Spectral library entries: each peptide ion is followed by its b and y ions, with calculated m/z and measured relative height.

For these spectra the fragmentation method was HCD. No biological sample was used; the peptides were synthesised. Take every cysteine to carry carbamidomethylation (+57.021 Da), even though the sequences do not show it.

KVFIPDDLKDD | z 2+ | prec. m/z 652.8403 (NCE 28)
228.171 Th / 16.9 [b2]
249.072 Th / 7.9 [y2]
375.239 Th / 12.4 [b3]
377.167 Th / 23.6 [y3]
409.182 Th / 3.4 [y7++]
488.323 Th / 55.0 [b4]
490.251 Th / 21.3 [y4]
528.808 Th / 1.1 [b9++]
586.322 Th / 24.7 [b10++]
605.278 Th / 9.0 [y5]
700.403 Th / 4.5 [b6]
720.305 Th / 3.4 [y6]
815.430 Th / 14.6 [b7]
817.357 Th / 100.0 [y7]
928.514 Th / 16.9 [b8]
930.441 Th / 11.2 [y8]
1056.609 Th / 3.4 [b9]
1077.510 Th / 29.2 [y9]
1176.578 Th / 10.1 [y10]

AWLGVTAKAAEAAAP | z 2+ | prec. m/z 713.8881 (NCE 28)
116.071 Th / 100.0 [y1]
187.108 Th / 50.0 [y2]
258.124 Th / 63.0 [b2]
371.208 Th / 15.0 [b3]
428.229 Th / 11.0 [b4]
485.279 Th / 4.0 [b10++]
527.298 Th / 26.0 [b5]
549.801 Th / 27.0 [b11++]
585.319 Th / 70.0 [b12++]
620.838 Th / 33.0 [b13++]
628.345 Th / 7.0 [b6]
656.356 Th / 12.0 [b14++]
699.382 Th / 7.0 [b7]
728.394 Th / 6.0 [y8]
799.431 Th / 14.0 [y9]
898.515 Th / 9.0 [b9]
900.479 Th / 8.0 [y10]
969.552 Th / 16.0 [b10]
1056.568 Th / 8.0 [y12]
1098.594 Th / 8.0 [b11]
1169.652 Th / 17.0 [y13]
1240.668 Th / 31.0 [b13]
1311.706 Th / 37.0 [b14]

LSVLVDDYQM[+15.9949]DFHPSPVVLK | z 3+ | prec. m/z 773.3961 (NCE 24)
147.113 Th / 3.0 [y1]
201.123 Th / 14.0 [b2]
260.197 Th / 4.0 [y2]
300.192 Th / 36.0 [b3]
359.265 Th / 2.0 [y3]
413.276 Th / 24.0 [b4]
512.303 Th / 2.0 [y9++]
512.344 Th / 8.0 [b5]
555.386 Th / 2.0 [y5]
569.816 Th / 1.0 [y10++]
627.371 Th / 2.0 [b6]
643.334 Th / 4.0 [y11++]
707.363 Th / 12.0 [y12++]
739.471 Th / 14.0 [y7]
742.398 Th / 1.0 [b7]
788.895 Th / 12.0 [y13++]
846.409 Th / 18.0 [y14++]
876.530 Th / 3.0 [y8]
903.922 Th / 100.0 [y15++]
953.456 Th / 89.0 [y16++]
1009.998 Th / 46.0 [y17++]
1023.599 Th / 2.0 [y9]
1059.532 Th / 11.0 [y18++]
1103.048 Th / 6.0 [y19++]

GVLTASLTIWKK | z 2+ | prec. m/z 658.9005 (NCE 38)
147.113 Th / 34.0 [y1]
157.097 Th / 66.0 [b2]
270.181 Th / 30.0 [b3]
275.208 Th / 47.0 [y2]
371.229 Th / 13.0 [b4]
461.287 Th / 100.0 [y3]
524.313 Th / 6.0 [y9++]
574.371 Th / 35.0 [y4]
675.419 Th / 49.0 [y5]
788.503 Th / 26.0 [y6]
875.535 Th / 74.0 [y7]
946.572 Th / 68.0 [y8]
1047.620 Th / 75.0 [y9]
1160.704 Th / 19.0 [y10]

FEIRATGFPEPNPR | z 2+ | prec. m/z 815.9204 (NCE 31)
175.119 Th / 10.0 [y1]
272.172 Th / 10.0 [y2]
277.118 Th / 7.0 [b2]
483.267 Th / 59.0 [y4]
546.303 Th / 6.0 [b4]
621.323 Th / 2.0 [y11++]
677.865 Th / 100.0 [y12++]
709.363 Th / 13.0 [y6]
856.431 Th / 2.0 [y7]
913.453 Th / 7.0 [y8]
922.478 Th / 8.0 [b8]
1014.500 Th / 6.0 [y9]
1085.537 Th / 9.0 [y10]
1148.573 Th / 36.0 [b10]
1359.669 Th / 7.0 [b12]

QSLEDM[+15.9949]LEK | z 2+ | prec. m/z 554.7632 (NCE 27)
147.113 Th / 39.0 [y1]
216.098 Th / 21.0 [b2]
276.155 Th / 22.0 [y2]
329.182 Th / 7.0 [b3]
389.239 Th / 15.0 [y3]
390.676 Th / 4.0 [y6++]
447.218 Th / 32.0 [y7++]
458.225 Th / 2.0 [b4]
490.734 Th / 3.0 [y8++]
536.275 Th / 33.0 [y4]
651.302 Th / 100.0 [y5]
780.344 Th / 89.0 [y6]
893.428 Th / 43.0 [y7]
962.414 Th / 4.0 [b8]
980.461 Th / 20.0 [y8]

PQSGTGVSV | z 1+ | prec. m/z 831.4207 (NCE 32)
205.118 Th / 10.0 [y2]
226.119 Th / 100.0 [b2]
304.187 Th / 3.0 [y3]
313.151 Th / 56.0 [b3]
361.208 Th / 4.0 [y4]
370.172 Th / 22.0 [b4]
462.256 Th / 4.0 [y5]
471.220 Th / 32.0 [b5]
519.277 Th / 4.0 [y6]
528.241 Th / 22.0 [b6]
606.309 Th / 16.0 [y7]
627.310 Th / 44.0 [b7]
714.342 Th / 17.0 [b8]
734.368 Th / 4.0 [y8]

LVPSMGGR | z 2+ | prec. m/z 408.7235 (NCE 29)
175.119 Th / 5.0 [y1]
213.160 Th / 12.0 [b2]
289.162 Th / 9.0 [y3]
302.647 Th / 91.0 [y6++]
420.202 Th / 30.0 [y4]
507.234 Th / 67.0 [y5]
604.287 Th / 100.0 [y6]

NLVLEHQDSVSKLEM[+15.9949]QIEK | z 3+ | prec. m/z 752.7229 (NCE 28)
147.113 Th / 10.7 [y1]
228.134 Th / 53.6 [b2]
276.155 Th / 7.1 [y2]
327.203 Th / 50.0 [b3]
440.287 Th / 7.1 [b4]
561.297 Th / 7.1 [y9++]
654.347 Th / 10.7 [y11++]
664.333 Th / 7.1 [y5]
732.396 Th / 7.1 [b13++]
775.890 Th / 10.7 [y13++]
793.376 Th / 14.3 [y6]
844.420 Th / 32.2 [y14++]
906.460 Th / 14.3 [y7]
908.941 Th / 32.2 [y15++]
934.465 Th / 10.7 [b16++]
949.474 Th / 7.1 [b8]
965.483 Th / 100.0 [y16++]
991.007 Th / 3.6 [b17++]
1015.017 Th / 67.9 [y17++]
1036.506 Th / 7.1 [b9]
1055.528 Th / 7.1 [b18++]
1121.587 Th / 7.1 [y9]
1135.574 Th / 7.1 [b10]
1222.606 Th / 3.6 [b11]

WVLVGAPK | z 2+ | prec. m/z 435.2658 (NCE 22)
244.166 Th / 13.0 [y2]
286.155 Th / 47.0 [b2]
315.203 Th / 1.0 [y3]
372.224 Th / 11.0 [y4]
399.239 Th / 7.0 [b3]
471.293 Th / 20.0 [y5]
498.307 Th / 1.0 [b4]
584.377 Th / 100.0 [y6]
683.445 Th / 19.0 [y7]

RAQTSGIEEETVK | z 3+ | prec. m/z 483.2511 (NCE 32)
147.113 Th / 12.0 [y1]
178.606 Th / 2.0 [b3++]
228.146 Th / 7.0 [b2]
246.181 Th / 10.0 [y2]
347.229 Th / 12.0 [y3]
356.204 Th / 14.0 [b3]
457.252 Th / 11.0 [b4]
476.271 Th / 13.0 [y4]
544.284 Th / 12.0 [b5]
601.305 Th / 100.0 [b6]
605.314 Th / 23.0 [y5]
714.389 Th / 14.0 [b7]
734.357 Th / 59.0 [y6]
843.432 Th / 4.0 [b8]
847.441 Th / 5.0 [y7]
904.462 Th / 15.0 [y8]
991.494 Th / 2.0 [y9]

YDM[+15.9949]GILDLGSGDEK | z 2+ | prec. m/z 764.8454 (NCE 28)
147.113 Th / 4.0 [y1]
276.155 Th / 11.0 [y2]
279.098 Th / 10.0 [b2]
391.182 Th / 1.0 [y3]
426.133 Th / 18.0 [b3]
448.204 Th / 8.0 [y4]
483.154 Th / 17.0 [b4]
535.236 Th / 9.0 [y5]
592.257 Th / 33.0 [y6]
596.238 Th / 13.0 [b5]
625.800 Th / 5.0 [y12++]
683.314 Th / 1.0 [y13++]
705.341 Th / 34.0 [y7]
709.323 Th / 3.0 [b6]
820.368 Th / 43.0 [y8]
824.349 Th / 3.0 [b7]
933.452 Th / 100.0 [y9]
937.434 Th / 2.0 [b8]
1046.536 Th / 12.0 [y10]
1103.558 Th / 36.0 [y11]
1250.593 Th / 7.0 [y12]
1365.620 Th / 4.0 [y13]

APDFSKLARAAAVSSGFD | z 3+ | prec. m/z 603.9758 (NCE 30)
134.045 Th / 46.0 [y1]
169.097 Th / 6.0 [b2]
281.113 Th / 37.0 [y2]
284.124 Th / 11.0 [b3]
338.135 Th / 3.0 [y3]
425.167 Th / 2.0 [y4]
431.193 Th / 5.0 [b4]
512.199 Th / 2.0 [y5]
518.225 Th / 3.0 [b5]
529.293 Th / 2.0 [b10++]
564.812 Th / 9.0 [b11++]
600.330 Th / 39.0 [b12++]
646.320 Th / 3.0 [b6]
649.864 Th / 39.0 [b13++]
693.380 Th / 21.0 [b14++]
736.896 Th / 12.0 [b15++]
759.404 Th / 7.0 [b7]
765.407 Th / 100.0 [b16++]
821.415 Th / 2.0 [y16++]
830.441 Th / 3.0 [b8]
838.941 Th / 11.0 [b17++]
1199.653 Th / 2.0 [b12]
1298.722 Th / 2.0 [b13]
1529.807 Th / 3.0 [b16]